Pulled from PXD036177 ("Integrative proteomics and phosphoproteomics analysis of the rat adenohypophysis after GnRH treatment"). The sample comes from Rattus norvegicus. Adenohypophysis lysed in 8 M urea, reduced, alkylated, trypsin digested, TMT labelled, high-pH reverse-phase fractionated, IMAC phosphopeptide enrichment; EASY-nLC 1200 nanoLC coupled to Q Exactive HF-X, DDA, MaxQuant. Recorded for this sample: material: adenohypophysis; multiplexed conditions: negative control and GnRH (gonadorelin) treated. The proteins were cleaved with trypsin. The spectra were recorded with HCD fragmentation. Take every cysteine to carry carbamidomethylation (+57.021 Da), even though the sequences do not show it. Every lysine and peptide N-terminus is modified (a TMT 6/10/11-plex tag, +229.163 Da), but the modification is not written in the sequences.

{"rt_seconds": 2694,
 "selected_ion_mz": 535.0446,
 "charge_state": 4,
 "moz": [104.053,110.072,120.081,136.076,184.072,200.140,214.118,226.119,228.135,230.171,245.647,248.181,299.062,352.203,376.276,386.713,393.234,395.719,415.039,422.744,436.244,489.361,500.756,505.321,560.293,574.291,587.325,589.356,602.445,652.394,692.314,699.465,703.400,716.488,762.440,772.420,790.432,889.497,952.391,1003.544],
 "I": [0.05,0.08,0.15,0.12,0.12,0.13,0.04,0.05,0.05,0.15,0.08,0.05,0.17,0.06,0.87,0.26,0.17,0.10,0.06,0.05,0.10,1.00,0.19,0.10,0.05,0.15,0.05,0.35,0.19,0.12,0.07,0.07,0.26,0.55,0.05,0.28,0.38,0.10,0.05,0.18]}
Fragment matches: {"y1 +K": 376.276, "y2 +E": 505.321, "y3 +F": 652.394, "b6^2+": 500.756, "b7^2+ +F": 574.291, "y4-18": 762.440, "imm H": 110.072, "imm F": 120.081, "imm Y": 136.076, "whole tag": 230.171}
Putative peptide: QVHYNEFIPQFEK [90%]
Modified residues: only the fixed ones | Explained intensity: 28% | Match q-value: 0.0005 | Taxon: Rattus norvegicus